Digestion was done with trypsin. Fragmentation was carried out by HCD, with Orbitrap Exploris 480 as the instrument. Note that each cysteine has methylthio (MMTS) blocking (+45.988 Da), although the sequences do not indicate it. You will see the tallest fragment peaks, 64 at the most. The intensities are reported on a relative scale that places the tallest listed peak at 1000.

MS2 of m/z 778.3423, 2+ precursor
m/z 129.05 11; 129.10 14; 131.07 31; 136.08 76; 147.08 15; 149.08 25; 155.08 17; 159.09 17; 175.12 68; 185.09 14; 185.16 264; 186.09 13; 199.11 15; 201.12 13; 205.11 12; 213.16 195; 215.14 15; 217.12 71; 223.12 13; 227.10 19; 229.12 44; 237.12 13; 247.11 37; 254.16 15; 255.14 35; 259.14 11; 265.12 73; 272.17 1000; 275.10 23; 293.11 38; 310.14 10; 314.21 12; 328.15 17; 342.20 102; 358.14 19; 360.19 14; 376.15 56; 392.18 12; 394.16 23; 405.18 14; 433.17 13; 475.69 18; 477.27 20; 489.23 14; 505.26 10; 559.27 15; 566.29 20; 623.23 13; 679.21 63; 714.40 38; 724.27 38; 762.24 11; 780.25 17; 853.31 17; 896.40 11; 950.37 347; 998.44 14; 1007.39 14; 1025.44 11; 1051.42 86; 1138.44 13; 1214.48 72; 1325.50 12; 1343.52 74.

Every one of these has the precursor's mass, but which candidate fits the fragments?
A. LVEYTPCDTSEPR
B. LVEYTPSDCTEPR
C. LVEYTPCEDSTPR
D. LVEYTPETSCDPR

Pick D, LVEYTPETSCDPR. b and y ions matched to peaks: 11 for A, 11 for B, 11 for C and 13 for D.

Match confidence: very strong, 99%
Explained peaks: 136.08: imm Y, 175.12: y(1), 185.16: a(2), 199.11: internal TP, 201.12: internal VE-CO, 213.16: b(2), 227.10: internal PE, 229.12: internal VE, 237.12: internal YT-CO, 247.11: internal YT-H2O, 254.16: y(2)-H2O, 255.14: y(2)-NH3, 265.12: internal YT, 272.17: y(2), 275.10: internal EY-H2O, 293.11: internal EY, 310.14: internal TPE-H2O, 314.21: a(3), 328.15: internal TPE, 342.20: b(3), 376.15: internal EYT-H2O, 392.18: internal VEY, 394.16: internal EYT, 475.69: y(8)^2, 477.27: a(4), 505.26: b(4), 623.23: y(5), 679.21: internal PETSCD, 724.27: y(6), 853.31: y(7), 950.37: y(8), 1051.42: y(9), 1214.48: y(10), 1343.52: y(11)